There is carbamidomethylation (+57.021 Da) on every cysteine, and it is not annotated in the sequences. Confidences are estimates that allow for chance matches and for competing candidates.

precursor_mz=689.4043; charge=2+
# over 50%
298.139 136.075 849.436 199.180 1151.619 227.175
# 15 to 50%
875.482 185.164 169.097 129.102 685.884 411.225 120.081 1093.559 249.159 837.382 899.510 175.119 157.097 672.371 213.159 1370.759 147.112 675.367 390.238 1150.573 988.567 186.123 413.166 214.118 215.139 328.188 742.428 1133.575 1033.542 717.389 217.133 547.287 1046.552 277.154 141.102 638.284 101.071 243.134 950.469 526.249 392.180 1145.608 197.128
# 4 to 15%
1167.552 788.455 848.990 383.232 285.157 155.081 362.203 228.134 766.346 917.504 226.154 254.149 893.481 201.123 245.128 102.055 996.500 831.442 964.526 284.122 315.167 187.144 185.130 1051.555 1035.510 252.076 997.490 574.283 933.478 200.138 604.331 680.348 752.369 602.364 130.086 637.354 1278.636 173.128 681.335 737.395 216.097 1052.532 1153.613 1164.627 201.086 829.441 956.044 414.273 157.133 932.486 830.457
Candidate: IIYLSLAEINTK - near certain, 99%
PTMs: none | Elemental formula: C64H108N14O19 | Calculated mass: 1376.7915 Da | Mass error: +1.8 ppm | Cleavages seen: 8 of 11 | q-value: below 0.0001 | Measured neutral mass: 1376.794 Da | Order not shown by the fragments: E8-I9, N10-T11
Peak annotations: Imm-E 102.055, y1-H2O 129.102, y1-NH3 130.086, Imm-Y 136.075, y1 147.112, a2 199.180, b2 227.175, y3 362.203, b3 390.238, y5 604.331, y6 675.367, y7 788.455, y8 875.482, y9 988.567, y10 1151.619
Probably co-isolated: VGAGPFPTELFDK, 2+, precursor 689.35. Ions: b2 157.097, b3 228.134, b4 285.157, y7 849.436, y8 996.500, y9 1093.559, y10 1150.573, y12 1278.636

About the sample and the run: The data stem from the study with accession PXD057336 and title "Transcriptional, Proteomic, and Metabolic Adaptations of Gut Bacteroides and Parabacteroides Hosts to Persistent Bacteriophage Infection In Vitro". The sample was digested using trypsin. Mass spectrometer Orbitrap Exploris 480, fragmentation HCD.